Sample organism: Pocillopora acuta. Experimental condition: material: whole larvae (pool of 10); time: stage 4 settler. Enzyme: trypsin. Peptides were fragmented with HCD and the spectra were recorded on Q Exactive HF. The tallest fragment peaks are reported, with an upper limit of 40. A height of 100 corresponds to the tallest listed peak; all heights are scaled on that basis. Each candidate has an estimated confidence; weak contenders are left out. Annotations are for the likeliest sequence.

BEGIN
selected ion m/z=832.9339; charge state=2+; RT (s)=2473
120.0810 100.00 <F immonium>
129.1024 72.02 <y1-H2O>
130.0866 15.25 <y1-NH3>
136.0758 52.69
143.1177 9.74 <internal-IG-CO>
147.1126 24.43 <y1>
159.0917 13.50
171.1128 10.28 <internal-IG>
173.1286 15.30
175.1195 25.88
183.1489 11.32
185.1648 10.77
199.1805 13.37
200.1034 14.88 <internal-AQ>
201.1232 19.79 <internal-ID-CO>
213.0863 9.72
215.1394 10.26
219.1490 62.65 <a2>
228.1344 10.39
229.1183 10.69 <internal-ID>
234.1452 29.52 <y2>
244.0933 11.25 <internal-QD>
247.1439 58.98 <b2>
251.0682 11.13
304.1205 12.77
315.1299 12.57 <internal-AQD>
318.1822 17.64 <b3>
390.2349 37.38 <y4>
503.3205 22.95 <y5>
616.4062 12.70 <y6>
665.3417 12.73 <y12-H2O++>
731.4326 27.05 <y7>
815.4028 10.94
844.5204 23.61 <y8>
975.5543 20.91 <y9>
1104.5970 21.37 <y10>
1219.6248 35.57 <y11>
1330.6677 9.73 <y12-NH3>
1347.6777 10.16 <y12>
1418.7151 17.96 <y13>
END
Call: VFAQDEMIDIIGVSK (confident, 99%)
Modified residues: none
Calculated monoisotopic mass: 1663.8491 Da
Precursor error: +2.5 ppm
Bonds covered: 12 of 14
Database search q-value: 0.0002
Protein match: 60S ribosomal protein L3 (pdam_00011824, A0A3M6TAM5)
Observed mass: 1663.853 Da